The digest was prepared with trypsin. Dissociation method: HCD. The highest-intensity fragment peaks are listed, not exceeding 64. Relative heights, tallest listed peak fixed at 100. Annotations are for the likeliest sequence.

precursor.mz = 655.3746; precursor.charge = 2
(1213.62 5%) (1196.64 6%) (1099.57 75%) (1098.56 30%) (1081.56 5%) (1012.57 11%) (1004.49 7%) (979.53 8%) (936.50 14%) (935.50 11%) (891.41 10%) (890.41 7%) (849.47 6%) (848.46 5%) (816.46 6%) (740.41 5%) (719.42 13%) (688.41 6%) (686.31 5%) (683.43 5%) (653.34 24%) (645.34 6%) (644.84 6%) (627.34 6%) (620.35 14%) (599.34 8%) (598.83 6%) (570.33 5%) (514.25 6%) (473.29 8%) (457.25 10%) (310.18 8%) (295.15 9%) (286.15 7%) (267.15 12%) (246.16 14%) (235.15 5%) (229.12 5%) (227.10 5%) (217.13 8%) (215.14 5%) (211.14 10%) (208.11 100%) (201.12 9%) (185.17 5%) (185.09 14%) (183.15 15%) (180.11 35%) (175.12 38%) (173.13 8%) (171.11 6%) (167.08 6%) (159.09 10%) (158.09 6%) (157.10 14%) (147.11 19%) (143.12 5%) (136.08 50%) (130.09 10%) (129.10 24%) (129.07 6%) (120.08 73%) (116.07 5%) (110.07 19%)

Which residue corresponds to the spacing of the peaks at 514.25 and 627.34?
gap=113.09; residue=leucine or isoleucine (L/I); residue mass=113.08

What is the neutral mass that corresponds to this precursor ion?
That works out to 1308.735 Da: (m/z − 1.00728) × 2.

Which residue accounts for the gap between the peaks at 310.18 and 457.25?
Subtraction gives 147.07, which matches the residue mass of phenylalanine (F) (147.07).

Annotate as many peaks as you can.
* 120.08 = F immonium
* 129.10 = y1-H2O
* 130.09 = y1-NH3
* 136.08 = Y immonium
* 147.11 = y1
* 183.15 = a2
* 211.14 = b2
* 310.18 = y2
* 457.25 = y3
* 514.25 = b5
* 570.33 = y4
* 598.83 = y10++
* 599.34 = a6
* 627.34 = b6
* 740.41 = b7
* 1012.57 = y8
* 1196.64 = y10

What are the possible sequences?
LPSSEILLFYK
Confidence: firm
Alternative assignments: none found

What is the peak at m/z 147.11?
At m/z 147.11: y1, corresponding to the last residue (K), charge 1+.